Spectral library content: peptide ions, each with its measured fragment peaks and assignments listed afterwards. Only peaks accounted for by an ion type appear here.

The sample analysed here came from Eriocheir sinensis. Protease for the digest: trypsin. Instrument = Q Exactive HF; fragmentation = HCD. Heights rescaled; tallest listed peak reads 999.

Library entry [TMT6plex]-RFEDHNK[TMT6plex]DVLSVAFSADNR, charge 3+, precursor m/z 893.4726
110.071 44 immonium H
112.087 35 immonium R-NH3
175.119 154 y1+
230.170 170 intact tag
272.135 135 y2-NH3+
289.161 999 y2+
386.271 64 b1+
389.208 69 b4++
562.258 34 y5+
662.381 47 b3+
693.386 40 b7++
709.323 50 y6+
742.390 68 b8-NH3++
750.901 394 b8++
760.382 59 b4-NH3+
777.408 510 b4+
780.360 61 y7+
800.435 74 b9++
856.978 90 b10++
879.425 30 y8+
882.977 34 y14++
887.468 87 prec-H2O+++
887.799 313 prec-NH3+++
891.484 50 b11-H2O++
900.490 29 b11++
942.995 32 y15-NH3++
950.027 38 b12++
951.505 313 y15++
966.464 83 y9+
985.544 50 b13++
1059.075 33 b14++
1079.544 53 y10+
1178.615 143 y11+
1187.115 31 b17-NH3++
1195.628 260 b17++
1293.646 38 y12+
Confidence in the match: secure, 99%